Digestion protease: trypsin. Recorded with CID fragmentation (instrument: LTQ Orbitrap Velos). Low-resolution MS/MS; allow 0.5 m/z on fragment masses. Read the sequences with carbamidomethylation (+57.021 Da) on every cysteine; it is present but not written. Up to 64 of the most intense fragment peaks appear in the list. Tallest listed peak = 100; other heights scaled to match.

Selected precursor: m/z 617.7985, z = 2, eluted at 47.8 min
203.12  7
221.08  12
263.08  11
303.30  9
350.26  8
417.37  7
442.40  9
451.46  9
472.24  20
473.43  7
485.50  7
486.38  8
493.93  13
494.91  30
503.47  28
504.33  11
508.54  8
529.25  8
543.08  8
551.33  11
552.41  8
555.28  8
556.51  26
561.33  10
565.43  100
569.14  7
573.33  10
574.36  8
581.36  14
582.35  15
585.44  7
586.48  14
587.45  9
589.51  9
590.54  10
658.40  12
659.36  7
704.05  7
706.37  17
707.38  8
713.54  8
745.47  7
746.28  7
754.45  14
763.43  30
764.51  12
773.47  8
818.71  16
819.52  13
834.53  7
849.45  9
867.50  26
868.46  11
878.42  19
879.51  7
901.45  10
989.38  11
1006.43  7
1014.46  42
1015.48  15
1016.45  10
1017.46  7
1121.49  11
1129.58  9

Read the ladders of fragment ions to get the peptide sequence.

With a charge of 2+, the precursor at m/z 617.7985 amounts to 1233.582 Da as a neutral molecule.

y fragments, read from the C-terminus, starting with one water and one proton (19.018):
y2 221.08: +202.06 = possibly A + M, or D + S, or T + T (order not shown)
y? 706.37: +485.29 = a stretch of undetermined residues
y? 763.43: +57.06 = G
y? 878.42: +114.99 = D
y? 1006.43: +128.01 = K/Q
y? 1121.49: +115.06 = D
Taking the last y ion from MH+ leaves 113.10 = L/I

From a start of one proton (1.007), the b ions read from the N-terminal end:
b? 472.24: +471.23 = a stretch of undetermined residues
b? 529.25: +57.01 = G
b? 754.45: +225.20 = possibly K/Q + P (order not shown)
b? 867.50: +113.05 = L/I
b? 1014.46: +146.96 = F
b? 1129.58: +115.12 = D
Beyond the last b ion, up to the whole peptide (MH+, less water): 87.00 = S

Reading, N- to C-terminus: LD(K/Q)DG[225.20]LFDS (unresolved stretches are given as masses). Read L as L or I.

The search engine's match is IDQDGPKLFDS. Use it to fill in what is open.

PK accounts for the 225.20 gap (calc. 225.148).
Total: 1233.588 Da calculated, 1233.582 Da from the precursor.

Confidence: 0.99
Fragment annotation:
ion	m/z
y2	221.08
y6	706.37
y7	763.43
y8	878.42
y9	1006.43
y10	1121.49
y10^2+	561.33
b4	472.24
b5	529.25
b7	754.45
b8	867.50
b9	1014.46
b10	1129.58
b10^2+	565.43
y2-H2O	203.12
y7-H2O	745.47
b8-H2O	849.45
b4 M+1	473.43
y6 M+1	707.38
y7 M+1	764.51
b8 M+1	868.46
y8 M+1	879.51
b9 M+1	1015.48